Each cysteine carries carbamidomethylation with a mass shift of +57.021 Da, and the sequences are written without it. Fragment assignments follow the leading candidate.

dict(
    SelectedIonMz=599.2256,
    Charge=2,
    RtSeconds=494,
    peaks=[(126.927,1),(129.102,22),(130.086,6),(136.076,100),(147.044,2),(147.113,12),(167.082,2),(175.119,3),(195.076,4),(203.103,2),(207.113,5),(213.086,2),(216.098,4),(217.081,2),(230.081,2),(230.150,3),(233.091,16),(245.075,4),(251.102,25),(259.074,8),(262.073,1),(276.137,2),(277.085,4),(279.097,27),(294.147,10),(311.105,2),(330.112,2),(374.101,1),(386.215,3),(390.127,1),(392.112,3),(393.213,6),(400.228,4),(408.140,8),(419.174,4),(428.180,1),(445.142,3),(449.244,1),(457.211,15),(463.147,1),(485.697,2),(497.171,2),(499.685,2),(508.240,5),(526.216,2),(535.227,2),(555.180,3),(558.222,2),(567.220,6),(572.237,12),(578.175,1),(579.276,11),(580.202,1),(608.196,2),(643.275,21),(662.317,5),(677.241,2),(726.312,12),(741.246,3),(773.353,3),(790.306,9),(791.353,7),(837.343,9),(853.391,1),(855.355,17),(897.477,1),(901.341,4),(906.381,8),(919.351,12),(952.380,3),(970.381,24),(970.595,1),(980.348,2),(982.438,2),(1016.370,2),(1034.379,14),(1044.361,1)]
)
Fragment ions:
147.113  y_1
294.147  y_2
457.211  y_3
572.237  y_4
643.275  y_5
790.306  y_6
919.351  y_7
1034.379  y_8
279.097  b_2
408.140  b_3
555.180  b_4
741.246  b_6
129.102  y_1-H2O
130.086  y_1-NH3
230.150  y_2-CH4SO
276.137  y_2-H2O
393.213  y_3-CH4SO
508.240  y_4-CH4SO
579.276  y_5-CH4SO
726.312  y_6-CH4SO
855.355  y_7-CH4SO
901.341  y_7-H2O
970.381  y_8-CH4SO
1016.370  y_8-H2O
390.127  b_3-H2O
608.196  b_5-H2O
677.241  b_6-CH4SO
251.102  a_2
217.081  DE-CO internal
245.075  DE internal
259.074  EM[Oxidation]-H2O internal
277.085  EM[Oxidation] internal
311.105  YM[Oxidation] internal
374.101  DEM[Oxidation]-H2O internal
392.112  DEM[Oxidation] internal
463.147  DEM[Oxidation]A internal
497.171  M[Oxidation]ADY internal
136.076  immonium Y
Proposed peptide: YDEM[Oxidation]ADYM[Oxidation]K
How sure: 99%
Modifications: oxidation on M4 and oxidation on M8; Theoretical neutral mass: 1196.4366 Da; Precursor error: +0.1 ppm; Cleavages seen: 8 of 8; Precursor neutral mass: 1196.437 Da; Order not shown by the fragments: none

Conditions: For digestion, trypsin was used. The fragmentation method was HCD.